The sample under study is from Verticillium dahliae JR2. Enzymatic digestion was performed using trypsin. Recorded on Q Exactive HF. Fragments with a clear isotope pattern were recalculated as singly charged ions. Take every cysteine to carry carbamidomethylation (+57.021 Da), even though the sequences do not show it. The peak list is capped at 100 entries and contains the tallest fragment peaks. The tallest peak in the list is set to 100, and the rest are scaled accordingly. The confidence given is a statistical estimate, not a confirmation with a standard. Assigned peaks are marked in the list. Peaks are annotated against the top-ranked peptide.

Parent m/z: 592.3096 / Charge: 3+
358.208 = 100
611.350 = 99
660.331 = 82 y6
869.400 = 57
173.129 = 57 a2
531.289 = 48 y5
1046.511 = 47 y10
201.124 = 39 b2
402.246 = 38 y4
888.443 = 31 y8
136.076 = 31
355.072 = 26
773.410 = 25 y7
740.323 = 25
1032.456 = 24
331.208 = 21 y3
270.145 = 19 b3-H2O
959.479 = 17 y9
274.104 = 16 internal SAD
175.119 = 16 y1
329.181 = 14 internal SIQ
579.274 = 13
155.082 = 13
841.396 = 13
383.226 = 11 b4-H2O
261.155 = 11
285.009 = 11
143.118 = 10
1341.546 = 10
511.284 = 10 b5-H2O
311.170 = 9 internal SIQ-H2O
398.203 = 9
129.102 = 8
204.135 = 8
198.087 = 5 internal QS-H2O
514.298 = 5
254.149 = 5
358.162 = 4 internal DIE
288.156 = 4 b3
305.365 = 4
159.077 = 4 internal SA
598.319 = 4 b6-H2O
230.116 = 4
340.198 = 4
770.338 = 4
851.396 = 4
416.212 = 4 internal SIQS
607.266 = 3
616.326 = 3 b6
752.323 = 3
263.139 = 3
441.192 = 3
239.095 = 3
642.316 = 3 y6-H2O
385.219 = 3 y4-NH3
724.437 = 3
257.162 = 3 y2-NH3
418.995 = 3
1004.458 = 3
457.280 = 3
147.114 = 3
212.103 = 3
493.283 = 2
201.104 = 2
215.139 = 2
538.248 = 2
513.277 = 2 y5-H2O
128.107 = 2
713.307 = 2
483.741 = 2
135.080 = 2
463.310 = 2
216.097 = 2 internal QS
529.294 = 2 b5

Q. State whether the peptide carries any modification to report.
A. No reportable modification.

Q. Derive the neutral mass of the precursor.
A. Multiplying (m/z − 1.00728) by 3 gives a neutral mass of 1773.907 Da.

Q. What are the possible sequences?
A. TVSIQSISADIEEAGVR, 99%

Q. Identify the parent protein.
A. Septin-type G domain-containing protein (VDGE_00736, A0A444RNI0), residues 583 to 599; number of other genes with the same peptide: 1.

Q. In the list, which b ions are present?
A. b2, b3, b5 and b6.

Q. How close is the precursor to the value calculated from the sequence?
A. Error in ppm: -2.2 (calculated m/z 592.3109).